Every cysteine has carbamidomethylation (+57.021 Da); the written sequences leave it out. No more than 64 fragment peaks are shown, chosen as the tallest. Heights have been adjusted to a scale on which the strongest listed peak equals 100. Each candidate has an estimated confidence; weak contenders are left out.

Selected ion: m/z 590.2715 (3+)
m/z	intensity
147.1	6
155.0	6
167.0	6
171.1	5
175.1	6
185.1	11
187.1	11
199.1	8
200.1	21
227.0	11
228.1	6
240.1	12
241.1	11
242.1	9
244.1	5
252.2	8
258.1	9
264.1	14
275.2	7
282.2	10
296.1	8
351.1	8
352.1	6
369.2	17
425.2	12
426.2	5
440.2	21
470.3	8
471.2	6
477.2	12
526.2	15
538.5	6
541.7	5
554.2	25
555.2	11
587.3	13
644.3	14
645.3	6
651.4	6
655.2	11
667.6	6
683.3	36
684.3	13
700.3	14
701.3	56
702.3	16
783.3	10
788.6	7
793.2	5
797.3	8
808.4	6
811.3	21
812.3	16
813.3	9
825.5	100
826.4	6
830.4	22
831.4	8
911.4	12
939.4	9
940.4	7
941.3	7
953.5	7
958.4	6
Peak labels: {"y(1)": 185.1, "y(2)-18": 264.1, "y(2)": 282.2, "b(2)": 296.1, "y(3)": 369.2, "b(3)": 425.2, "y(4)": 440.2, "b(7)(2+)": 470.3, "b(4)": 554.2, "b(4) M+1": 555.2, "y(5)": 587.3, "y(6)": 644.3, "y(6) M+1": 645.3, "a(5)": 655.2, "b(5)": 683.3, "b(5) M+1": 684.3, "y(7)": 701.3, "y(7) M+1": 702.3, "a(6)": 783.3, "b(6)": 811.3, "y(8)": 830.4, "y(8) M+1": 831.4, "b(7)": 939.4, "y(9)": 958.4}
Assignment: R(+10.01)EEEEQQEGGFASPR(+10.01)
Estimated confidence: near certain, 99%
Lower-ranked matches: -
PTMs: a heavy SILAC label on R1 and a heavy SILAC label on R15; Monoisotopic mass: 1767.7927 Da; Bond coverage: 13 of 14; Protein match: E3 ubiquitin-protein ligase UHRF1 (UHRF1, Q96T88); Protein's organism: Homo sapiens; Neutral mass: 1767.793 Da; Order not shown by the fragments: R1-E2

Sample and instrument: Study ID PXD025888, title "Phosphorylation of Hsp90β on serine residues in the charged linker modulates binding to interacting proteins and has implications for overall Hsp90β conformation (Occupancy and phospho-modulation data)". Taxonomy: Homo sapiens. Spectra were acquired on Orbitrap Fusion. Fragment masses are of low resolution, good to about 0.5 m/z.